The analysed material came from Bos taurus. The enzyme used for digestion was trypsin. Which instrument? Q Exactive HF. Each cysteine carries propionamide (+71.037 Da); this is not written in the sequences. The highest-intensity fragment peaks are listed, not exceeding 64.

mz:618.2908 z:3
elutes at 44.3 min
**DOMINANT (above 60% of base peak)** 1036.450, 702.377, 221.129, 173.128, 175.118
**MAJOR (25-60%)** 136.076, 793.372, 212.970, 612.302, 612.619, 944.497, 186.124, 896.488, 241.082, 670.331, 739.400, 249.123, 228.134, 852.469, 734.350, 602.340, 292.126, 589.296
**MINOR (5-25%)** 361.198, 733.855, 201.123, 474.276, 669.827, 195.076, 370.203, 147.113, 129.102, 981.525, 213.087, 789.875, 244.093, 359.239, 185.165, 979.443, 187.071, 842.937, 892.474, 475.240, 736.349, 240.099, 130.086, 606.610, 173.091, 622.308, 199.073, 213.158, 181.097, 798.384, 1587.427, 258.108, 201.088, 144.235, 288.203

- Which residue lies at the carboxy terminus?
  The residue is arginine (R).

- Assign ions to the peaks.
  - 175.118: y1
- 361.198: y2
- 474.276: y3
- 602.340: y4
- 739.400: y5
- 370.203: y5^2+
- 981.525: y7
- 669.827: y10^2+
- 733.855: y12^2+
- 798.384: y13^2+
- 258.108: b2
- 789.875: y13-NH3^2+
- 240.099: b2-H2O
- 241.082: b2-NH3
- 612.619: p-NH3^3+
- 244.093: internal GAD
- 670.331: y10^2+ iso1
- 734.350: y12^2+ iso1

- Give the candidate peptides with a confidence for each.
  - QEEGADNQELHQLWR [0.99]
Further peaks fit a co-eluting peptide: SLGGEGNFNWR/2 at m/z 618.79, with b2 201.123, y3 475.240, y4 622.308, y5 736.349, y6 793.372